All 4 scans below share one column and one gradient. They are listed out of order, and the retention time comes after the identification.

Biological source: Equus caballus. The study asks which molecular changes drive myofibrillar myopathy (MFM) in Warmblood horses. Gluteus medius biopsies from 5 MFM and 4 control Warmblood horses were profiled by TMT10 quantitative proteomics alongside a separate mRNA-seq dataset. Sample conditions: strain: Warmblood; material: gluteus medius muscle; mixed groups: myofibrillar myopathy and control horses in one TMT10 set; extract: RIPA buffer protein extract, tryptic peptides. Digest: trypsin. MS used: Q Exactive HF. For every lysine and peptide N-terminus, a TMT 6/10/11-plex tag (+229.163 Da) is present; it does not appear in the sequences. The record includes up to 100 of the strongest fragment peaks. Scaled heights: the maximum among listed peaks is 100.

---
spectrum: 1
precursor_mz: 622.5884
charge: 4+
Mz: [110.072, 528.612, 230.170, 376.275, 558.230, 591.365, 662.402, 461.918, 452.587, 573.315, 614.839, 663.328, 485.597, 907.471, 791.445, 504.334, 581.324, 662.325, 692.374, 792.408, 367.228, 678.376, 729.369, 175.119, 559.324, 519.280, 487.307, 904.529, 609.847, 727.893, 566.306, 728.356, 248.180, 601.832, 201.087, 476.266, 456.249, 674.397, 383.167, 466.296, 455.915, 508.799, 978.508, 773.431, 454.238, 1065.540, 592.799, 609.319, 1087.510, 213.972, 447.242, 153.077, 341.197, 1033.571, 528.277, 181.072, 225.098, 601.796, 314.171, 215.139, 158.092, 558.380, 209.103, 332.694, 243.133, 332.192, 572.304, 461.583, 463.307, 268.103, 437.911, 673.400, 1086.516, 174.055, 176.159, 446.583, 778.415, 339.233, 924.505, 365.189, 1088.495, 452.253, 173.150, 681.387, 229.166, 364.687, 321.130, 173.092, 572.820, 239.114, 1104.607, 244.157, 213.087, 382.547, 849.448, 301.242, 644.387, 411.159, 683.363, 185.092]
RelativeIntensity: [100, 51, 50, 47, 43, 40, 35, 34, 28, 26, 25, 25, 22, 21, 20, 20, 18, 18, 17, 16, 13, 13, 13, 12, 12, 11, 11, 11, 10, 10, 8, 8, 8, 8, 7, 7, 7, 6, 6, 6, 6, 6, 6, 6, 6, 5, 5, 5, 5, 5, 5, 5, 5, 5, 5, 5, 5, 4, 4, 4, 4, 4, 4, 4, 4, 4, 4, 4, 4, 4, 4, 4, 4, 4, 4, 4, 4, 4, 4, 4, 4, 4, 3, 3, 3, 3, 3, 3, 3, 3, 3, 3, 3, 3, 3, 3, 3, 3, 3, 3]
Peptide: HKYEETHAELEASQK
Match confidence: 99%
Identified fragments:
m/z 110.07: H immonium
m/z 528.61: b9+++
m/z 230.17: intact tag
m/z 376.28: y1
m/z 591.37: y3
m/z 662.40: y4
m/z 461.92: b7+++
m/z 573.32: b5++
m/z 614.84: b6-H2O++
m/z 485.60: b8+++
m/z 791.45: y5
m/z 504.33: y2
m/z 692.37: b7++
m/z 792.41: b9++
m/z 367.23: b1
m/z 487.31: y2-NH3
m/z 904.53: y6
m/z 727.89: b8++
m/z 566.31: b10+++
m/z 201.09: internal AE
m/z 508.80: b4++
m/z 773.43: y5-H2O
m/z 609.32: b11+++
m/z 1033.57: y7
m/z 314.17: internal AEL
m/z 215.14: internal EL-CO
m/z 209.10: internal HA
m/z 243.13: internal EL
m/z 339.23: a1
m/z 173.09: internal AE-CO
m/z 239.11: internal TH
m/z 1104.61: y8
m/z 244.16: y2-NH3++
m/z 382.55: b5+++
m/z 644.39: y4-H2O
m/z 683.36: b7-H2O++
RT: 36.2 min

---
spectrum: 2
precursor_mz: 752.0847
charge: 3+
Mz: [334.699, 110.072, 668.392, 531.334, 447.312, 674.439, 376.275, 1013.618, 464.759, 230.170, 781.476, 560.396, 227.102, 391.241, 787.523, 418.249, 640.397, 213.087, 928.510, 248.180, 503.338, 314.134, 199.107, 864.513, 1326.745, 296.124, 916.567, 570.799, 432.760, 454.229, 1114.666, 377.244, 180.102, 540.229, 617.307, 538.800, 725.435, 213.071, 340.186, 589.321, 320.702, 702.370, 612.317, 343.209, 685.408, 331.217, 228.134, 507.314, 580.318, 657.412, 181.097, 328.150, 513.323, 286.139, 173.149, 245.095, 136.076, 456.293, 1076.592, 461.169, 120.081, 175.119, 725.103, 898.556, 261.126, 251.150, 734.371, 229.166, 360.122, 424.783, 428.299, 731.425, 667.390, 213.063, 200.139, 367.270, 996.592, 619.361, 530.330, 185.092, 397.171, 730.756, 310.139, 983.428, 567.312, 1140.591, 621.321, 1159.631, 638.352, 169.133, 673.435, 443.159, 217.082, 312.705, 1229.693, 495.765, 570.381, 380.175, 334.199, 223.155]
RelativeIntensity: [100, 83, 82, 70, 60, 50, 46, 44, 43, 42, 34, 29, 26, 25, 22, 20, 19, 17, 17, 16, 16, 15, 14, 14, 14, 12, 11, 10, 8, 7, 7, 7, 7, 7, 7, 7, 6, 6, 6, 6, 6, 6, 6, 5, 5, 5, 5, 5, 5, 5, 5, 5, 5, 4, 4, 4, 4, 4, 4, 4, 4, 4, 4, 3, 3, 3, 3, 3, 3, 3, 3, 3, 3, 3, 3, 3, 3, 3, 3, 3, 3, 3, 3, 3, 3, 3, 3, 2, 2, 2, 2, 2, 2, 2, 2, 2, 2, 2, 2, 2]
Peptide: TSIHIM[Oxidation]PDTPEINLAK
Match confidence: 99%
Identified fragments:
m/z 334.70: b4++
m/z 110.07: H immonium
m/z 668.39: b4
m/z 531.33: b3
m/z 447.31: y2
m/z 674.44: y4
m/z 376.28: y1
m/z 1013.62: y7
m/z 464.76: b6++
m/z 230.17: intact tag
m/z 781.48: b5
m/z 560.40: y3
m/z 227.10: internal PE
m/z 391.24: b5++
m/z 787.52: y5
m/z 418.25: b2
m/z 640.40: a4
m/z 213.09: internal PD
m/z 928.51: b6
m/z 503.34: a3
m/z 314.13: internal PDT
m/z 199.11: internal TP
m/z 864.51: b6-CH4SO
m/z 1326.75: y10
m/z 296.12: internal PDT-H2O
m/z 916.57: y6
m/z 570.80: b8++
m/z 454.23: internal PEIN
m/z 1114.67: y8
m/z 540.23: internal PDTPE
m/z 340.19: internal PEI
m/z 612.32: b9-H2O++
m/z 331.22: b1
m/z 228.13: internal IN
m/z 507.31: y7++
m/z 657.41: y4-NH3
m/z 181.10: internal TP-H2O
m/z 328.15: internal TPE
m/z 513.32: b3-H2O
m/z 245.10: internal M[Oxidation]P
m/z 1076.59: b8-CH4SO
m/z 461.17: internal M[Oxidation]PDT
m/z 898.56: y6-H2O
m/z 261.13: internal IM[Oxidation]
m/z 251.15: internal IH
m/z 734.37: b11++
m/z 360.12: internal M[Oxidation]PD
m/z 200.14: internal IN-CO
m/z 996.59: y7-NH3
m/z 185.09: internal PD-CO
m/z 730.76: parent-CH4SO+++
m/z 310.14: internal TPE-H2O
m/z 567.31: internal PEINL
m/z 1140.59: b8
m/z 621.32: b9++
m/z 638.35: internal PEINLA
m/z 217.08: internal DT
m/z 1229.69: y9
m/z 223.16: internal IH-CO
RT: 62.5 min

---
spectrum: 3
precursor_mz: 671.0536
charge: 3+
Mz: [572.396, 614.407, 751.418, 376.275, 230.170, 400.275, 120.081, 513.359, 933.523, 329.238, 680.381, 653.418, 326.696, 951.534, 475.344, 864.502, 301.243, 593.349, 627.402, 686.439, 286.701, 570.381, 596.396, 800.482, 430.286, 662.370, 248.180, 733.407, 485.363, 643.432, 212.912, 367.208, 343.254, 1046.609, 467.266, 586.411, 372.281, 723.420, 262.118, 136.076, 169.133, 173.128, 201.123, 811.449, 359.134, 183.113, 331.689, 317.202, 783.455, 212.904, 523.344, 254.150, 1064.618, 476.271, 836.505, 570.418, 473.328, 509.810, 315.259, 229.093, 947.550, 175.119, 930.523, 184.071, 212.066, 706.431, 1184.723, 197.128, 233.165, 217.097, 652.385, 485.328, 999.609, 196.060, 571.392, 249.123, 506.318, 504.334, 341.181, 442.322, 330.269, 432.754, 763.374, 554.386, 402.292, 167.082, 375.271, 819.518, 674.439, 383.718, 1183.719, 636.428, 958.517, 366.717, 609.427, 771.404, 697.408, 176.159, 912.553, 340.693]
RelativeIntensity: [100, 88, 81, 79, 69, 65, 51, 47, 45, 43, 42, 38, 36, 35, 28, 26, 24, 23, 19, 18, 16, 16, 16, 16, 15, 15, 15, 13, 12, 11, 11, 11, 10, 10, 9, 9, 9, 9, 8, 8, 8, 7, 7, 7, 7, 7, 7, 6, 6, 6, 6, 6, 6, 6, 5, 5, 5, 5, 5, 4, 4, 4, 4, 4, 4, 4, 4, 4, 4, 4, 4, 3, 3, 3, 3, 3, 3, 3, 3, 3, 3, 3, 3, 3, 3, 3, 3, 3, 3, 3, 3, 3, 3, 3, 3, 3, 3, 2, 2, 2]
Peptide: SLYSAISLFNNPVK
Match confidence: 99%
Identified fragments:
m/z 572.40: y3
m/z 751.42: b5
m/z 376.28: y1
m/z 230.17: intact tag
m/z 120.08: F immonium
m/z 933.52: b7-H2O
m/z 680.38: b4
m/z 951.53: b7
m/z 475.34: y2
m/z 864.50: b6
m/z 593.35: b3
m/z 686.44: y4
m/z 286.70: y3++
m/z 800.48: y5
m/z 430.29: b2
m/z 662.37: b4-H2O
m/z 733.41: b5-H2O
m/z 1046.61: b8-H2O
m/z 723.42: a5
m/z 262.12: internal FN
m/z 136.08: Y immonium
m/z 169.13: internal PV-CO
m/z 173.13: internal IS-CO
m/z 201.12: internal IS
m/z 183.11: internal IS-H2O
m/z 317.20: b1
m/z 783.46: y5-NH3
m/z 1064.62: b8
m/z 836.51: a6
m/z 229.09: internal NN
m/z 947.55: y6
m/z 930.52: y6-NH3
m/z 197.13: internal PV
m/z 652.39: a4
m/z 554.39: y3-H2O
m/z 402.29: a2
RT: 88.8 min

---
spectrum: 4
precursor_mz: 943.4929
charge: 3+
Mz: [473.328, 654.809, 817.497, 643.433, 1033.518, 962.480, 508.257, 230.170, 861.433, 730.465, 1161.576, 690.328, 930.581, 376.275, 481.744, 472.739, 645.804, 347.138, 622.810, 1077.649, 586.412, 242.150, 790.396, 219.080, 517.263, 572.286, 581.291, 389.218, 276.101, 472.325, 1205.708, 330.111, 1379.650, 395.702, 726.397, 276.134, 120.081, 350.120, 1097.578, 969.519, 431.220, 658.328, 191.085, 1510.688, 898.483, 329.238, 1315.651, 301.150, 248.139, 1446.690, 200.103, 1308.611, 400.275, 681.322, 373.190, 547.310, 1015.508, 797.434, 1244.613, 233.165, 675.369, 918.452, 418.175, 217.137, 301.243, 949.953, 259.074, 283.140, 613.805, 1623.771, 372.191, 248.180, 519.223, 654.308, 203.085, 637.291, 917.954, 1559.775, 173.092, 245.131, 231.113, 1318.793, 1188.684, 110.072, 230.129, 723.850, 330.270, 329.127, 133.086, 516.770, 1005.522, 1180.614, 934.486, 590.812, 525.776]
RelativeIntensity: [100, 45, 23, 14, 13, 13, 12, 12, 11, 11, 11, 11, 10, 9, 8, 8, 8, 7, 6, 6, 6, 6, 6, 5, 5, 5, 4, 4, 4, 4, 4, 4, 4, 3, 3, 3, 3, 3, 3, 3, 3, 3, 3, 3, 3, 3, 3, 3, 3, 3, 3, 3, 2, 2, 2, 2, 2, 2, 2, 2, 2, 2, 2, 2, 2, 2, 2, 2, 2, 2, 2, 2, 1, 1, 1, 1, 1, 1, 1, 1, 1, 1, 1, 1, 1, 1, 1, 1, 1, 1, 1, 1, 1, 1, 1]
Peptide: VAM[Oxidation]QDATAQM[Oxidation]AMLQFISSGLPK
Match confidence: 99%
Identified fragments:
m/z 473.33: y2
m/z 817.50: y6
m/z 643.43: y4
m/z 1033.52: b8
m/z 962.48: b7
m/z 230.17: intact tag
m/z 861.43: b6
m/z 730.47: y5
m/z 1161.58: b9
m/z 930.58: y7
m/z 376.28: y1
m/z 347.14: internal AM[Oxidation]Q
m/z 1077.65: y8
m/z 586.41: y3
m/z 242.15: internal LQ
m/z 790.40: b5
m/z 219.08: internal AM[Oxidation]
m/z 389.22: internal LQF
m/z 276.10: internal M[Oxidation]Q
m/z 1205.71: y9
m/z 1379.65: b11
m/z 726.40: b5-CH4SO
m/z 276.13: internal QF
m/z 120.08: F immonium
m/z 350.12: internal M[Oxidation]AM
m/z 1097.58: b9-CH4SO
m/z 969.52: b8-CH4SO
m/z 191.09: internal AM[Oxidation]-CO
m/z 1510.69: b12
m/z 898.48: y14++
m/z 329.24: b1
m/z 1315.65: b11-CH4SO
m/z 301.15: internal TAQ
m/z 248.14: internal QF-CO
m/z 1446.69: b12-CH4SO
m/z 200.10: internal AQ
m/z 1308.61: b10
m/z 400.28: b2
m/z 373.19: internal MLQ
m/z 547.31: b3
m/z 1015.51: b8-H2O
m/z 797.43: b6-CH4SO
m/z 1244.61: b10-CH4SO
m/z 675.37: b4
m/z 418.18: internal AQM[Oxidation]A
m/z 217.14: internal ML-CO
m/z 301.24: a1
m/z 283.14: internal TAQ-H2O
m/z 1623.77: b13
m/z 203.09: internal AM
m/z 1559.78: b13-CH4SO
m/z 173.09: internal AT
m/z 245.13: internal ML
m/z 1318.79: y10
m/z 1188.68: y9-NH3
m/z 1005.52: a8
m/z 934.49: a7
RT: 94.6 min